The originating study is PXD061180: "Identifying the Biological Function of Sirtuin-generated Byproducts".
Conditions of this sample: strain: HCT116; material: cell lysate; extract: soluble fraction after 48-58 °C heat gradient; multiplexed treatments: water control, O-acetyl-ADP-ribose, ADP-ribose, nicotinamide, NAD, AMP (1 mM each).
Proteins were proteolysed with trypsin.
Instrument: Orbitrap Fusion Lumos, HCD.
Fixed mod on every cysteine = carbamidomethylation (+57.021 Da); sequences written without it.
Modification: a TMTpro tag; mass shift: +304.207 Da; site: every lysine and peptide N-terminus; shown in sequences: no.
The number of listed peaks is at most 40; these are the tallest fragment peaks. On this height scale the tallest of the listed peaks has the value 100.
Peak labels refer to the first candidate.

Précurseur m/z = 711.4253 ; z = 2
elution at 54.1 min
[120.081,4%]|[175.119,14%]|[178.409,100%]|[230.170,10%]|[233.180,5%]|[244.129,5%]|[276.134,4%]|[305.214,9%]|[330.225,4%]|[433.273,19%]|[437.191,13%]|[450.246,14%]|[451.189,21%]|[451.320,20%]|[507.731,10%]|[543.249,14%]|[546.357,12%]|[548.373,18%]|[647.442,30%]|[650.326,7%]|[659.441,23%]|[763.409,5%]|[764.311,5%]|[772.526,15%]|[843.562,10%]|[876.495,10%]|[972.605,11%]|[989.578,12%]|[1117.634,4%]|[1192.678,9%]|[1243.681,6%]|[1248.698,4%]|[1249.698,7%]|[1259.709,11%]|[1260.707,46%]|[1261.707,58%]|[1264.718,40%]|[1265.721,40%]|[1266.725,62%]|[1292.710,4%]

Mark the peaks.
ion	m/z
b3	659.44
b1	433.27
b4	772.53
y1	175.12
y3	450.25
y8	989.58
b2	546.36
b6	972.61
b5	843.56
y7	876.50
intact tag	305.21
y5	650.33
y6	763.41
immonium F	120.08

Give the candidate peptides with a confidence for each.
QILIAEFQR (prob. 99%)

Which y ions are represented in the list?
y1, y3, y5, y6, y7 and y8.

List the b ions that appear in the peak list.
b1, b2, b3, b4, b5 and b6.

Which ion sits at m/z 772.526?
The m/z 772.526 peak is b4, meaning the first 4 residues (QILI), charge 1+.